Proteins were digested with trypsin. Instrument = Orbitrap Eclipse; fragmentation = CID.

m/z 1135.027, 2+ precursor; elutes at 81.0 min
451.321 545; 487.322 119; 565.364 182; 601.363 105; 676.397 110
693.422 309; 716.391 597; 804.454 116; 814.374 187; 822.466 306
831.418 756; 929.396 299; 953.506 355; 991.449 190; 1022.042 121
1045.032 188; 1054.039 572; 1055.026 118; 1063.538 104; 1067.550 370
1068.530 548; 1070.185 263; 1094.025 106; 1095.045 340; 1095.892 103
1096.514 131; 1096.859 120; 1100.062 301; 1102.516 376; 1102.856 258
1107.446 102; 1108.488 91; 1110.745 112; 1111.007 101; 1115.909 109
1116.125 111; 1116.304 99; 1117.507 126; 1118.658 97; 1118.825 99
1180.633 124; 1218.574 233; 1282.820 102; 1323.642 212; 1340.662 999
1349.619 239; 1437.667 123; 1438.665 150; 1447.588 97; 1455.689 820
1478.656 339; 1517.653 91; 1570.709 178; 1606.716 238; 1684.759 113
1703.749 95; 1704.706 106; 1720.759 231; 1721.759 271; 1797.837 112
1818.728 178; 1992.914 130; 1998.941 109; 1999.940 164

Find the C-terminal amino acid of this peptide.
Lysine, written K.

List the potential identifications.
[TMTpro]-S[Phospho]LNDDC[Carbamidomethyl]LNMEQNK[TMTpro]
Match probability: 99%

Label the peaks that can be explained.
451.321 is y_1+, 487.322 is b_2-H3PO4+, 565.364 is y_2+, 601.363 is b_3-H3PO4+, 676.397 is y_3-NH3+, 693.422 is y_3+, 716.391 is b_4-H3PO4+, 804.454 is y_4-H2O+, 814.374 is b_4+, 822.466 is y_4+, 831.418 is b_5-H3PO4+, 929.396 is b_5+, 953.506 is y_5+, 991.449 is b_6-H3PO4+, 1067.550 is y_6+, 1180.633 is y_7+, 1218.574 is b_8-H3PO4+, 1323.642 is y_8-NH3+, 1340.662 is y_8+, 1349.619 is b_9-H3PO4+, 1437.667 is y_9-H2O+, 1438.665 is y_9-NH3+, 1447.588 is b_9+, 1455.689 is y_9+, 1478.656 is b_10-H3PO4+, 1570.709 is y_10+, 1606.716 is b_11-H3PO4+, 1684.759 is y_11+, 1704.706 is b_11+, 1720.759 is b_12-H3PO4+, 1721.759 is b_12-H3PO4+ isotope, 1797.837 is y_12+, 1818.728 is b_12+